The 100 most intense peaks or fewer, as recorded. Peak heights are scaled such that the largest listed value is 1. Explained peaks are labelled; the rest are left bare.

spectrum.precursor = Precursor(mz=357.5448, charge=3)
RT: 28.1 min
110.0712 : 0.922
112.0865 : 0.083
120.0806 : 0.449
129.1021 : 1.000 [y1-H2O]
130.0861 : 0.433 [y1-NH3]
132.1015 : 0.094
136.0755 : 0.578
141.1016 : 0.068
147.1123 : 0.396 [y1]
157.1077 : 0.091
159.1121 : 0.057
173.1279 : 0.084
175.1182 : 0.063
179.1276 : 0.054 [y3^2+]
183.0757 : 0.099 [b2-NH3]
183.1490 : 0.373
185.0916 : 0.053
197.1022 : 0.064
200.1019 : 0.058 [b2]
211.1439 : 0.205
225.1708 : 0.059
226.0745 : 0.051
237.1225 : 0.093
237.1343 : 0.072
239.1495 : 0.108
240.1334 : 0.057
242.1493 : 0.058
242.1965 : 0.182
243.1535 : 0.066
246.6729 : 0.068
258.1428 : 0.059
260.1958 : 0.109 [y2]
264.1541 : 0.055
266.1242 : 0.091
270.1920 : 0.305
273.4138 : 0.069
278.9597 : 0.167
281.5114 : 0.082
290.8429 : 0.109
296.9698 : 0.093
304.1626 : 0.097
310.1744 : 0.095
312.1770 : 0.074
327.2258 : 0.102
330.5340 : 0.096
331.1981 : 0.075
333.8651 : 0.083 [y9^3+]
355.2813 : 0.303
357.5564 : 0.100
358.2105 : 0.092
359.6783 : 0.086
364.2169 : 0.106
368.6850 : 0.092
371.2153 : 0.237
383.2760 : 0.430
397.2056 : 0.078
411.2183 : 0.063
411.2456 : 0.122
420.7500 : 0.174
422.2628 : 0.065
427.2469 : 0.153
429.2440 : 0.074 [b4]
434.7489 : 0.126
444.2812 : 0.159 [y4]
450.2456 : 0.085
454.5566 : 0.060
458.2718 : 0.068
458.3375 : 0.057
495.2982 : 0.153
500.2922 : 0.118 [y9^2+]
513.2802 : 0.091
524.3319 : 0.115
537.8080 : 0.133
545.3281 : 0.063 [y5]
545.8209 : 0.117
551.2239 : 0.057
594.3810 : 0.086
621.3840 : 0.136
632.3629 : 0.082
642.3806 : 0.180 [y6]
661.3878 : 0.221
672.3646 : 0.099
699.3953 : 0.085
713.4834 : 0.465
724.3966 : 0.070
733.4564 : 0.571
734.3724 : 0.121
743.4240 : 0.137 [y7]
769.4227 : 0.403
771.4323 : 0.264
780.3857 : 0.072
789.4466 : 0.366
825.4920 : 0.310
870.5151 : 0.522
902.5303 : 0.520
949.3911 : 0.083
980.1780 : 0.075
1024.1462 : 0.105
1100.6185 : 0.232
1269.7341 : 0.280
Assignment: AQKTPTSPLK (good)
Elemental formula: C47H83N13O15
Calculated mass: 1069.6132 Da
Protein: SWI/SNF-related matrix-associated actin-dependent regulator of chromatin subfamily A member 5 (SMARCA5, O60264)
Location: 110-119
Order taken from the database: none

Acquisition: Organism of origin: Homo sapiens. Detergent lysis, W6/32 anti-HLA class I immunoprecipitation, acid elution, reversed-phase prefractionation pooled into two fractions (odd/even), nano-UPLC-MS/MS on Orbitrap Fusion Lumos, unspecific cleavage, label-free. The analysis was done without digesting the sample with a protease. The experiment used Orbitrap Fusion Lumos as its mass spectrometer.